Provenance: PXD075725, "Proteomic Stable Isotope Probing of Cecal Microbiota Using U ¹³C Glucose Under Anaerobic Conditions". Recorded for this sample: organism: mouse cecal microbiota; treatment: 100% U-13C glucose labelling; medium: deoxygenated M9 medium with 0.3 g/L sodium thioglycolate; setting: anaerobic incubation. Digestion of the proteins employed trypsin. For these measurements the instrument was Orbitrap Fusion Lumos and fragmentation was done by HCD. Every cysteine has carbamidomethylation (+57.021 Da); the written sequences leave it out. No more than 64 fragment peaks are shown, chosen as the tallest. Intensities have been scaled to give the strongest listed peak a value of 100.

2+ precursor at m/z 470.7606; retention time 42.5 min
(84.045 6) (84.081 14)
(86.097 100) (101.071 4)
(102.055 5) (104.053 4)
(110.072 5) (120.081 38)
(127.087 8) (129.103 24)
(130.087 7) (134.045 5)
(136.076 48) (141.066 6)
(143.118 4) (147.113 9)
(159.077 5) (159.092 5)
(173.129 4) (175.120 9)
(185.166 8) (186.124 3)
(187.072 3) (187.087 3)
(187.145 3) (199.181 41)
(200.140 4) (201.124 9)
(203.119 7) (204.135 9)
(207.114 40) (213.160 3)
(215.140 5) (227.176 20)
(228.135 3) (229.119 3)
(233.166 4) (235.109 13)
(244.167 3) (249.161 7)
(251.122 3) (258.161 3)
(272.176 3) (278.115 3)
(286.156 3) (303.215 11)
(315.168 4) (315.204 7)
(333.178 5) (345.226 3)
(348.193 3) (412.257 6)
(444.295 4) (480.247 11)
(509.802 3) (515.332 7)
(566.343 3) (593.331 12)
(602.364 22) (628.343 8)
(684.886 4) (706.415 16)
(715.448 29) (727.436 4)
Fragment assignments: 147.11 -> y1, 204.14 -> y2, 333.18 -> y3, 480.25 -> y4, 593.33 -> y5, 706.42 -> y6, 235.11 -> b2, 348.19 -> b3, 129.10 -> y1-18, 130.09 -> y1-17, 186.12 -> y2-18, 315.17 -> y3-18, 207.11 -> a2, 159.08 -> int. EG-28, 187.07 -> int. EG, 199.18 -> int. LL-28, 227.18 -> int. LL, 84.05 -> immonium E-18, 84.08 -> immonium K-17, 86.10 -> immonium L/I, 102.06 -> immonium E, 120.08 -> immonium F, 136.08 -> immonium Y
Ranked matches:
#1 AYLLFEGK (99%)
PTMs: none
Chemical formula: C46H69N9O12
Calculated mass: 939.5066 Da
Precursor mass error: +0.1 ppm
Bond coverage: 6 of 7
Measured neutral mass: 939.507 Da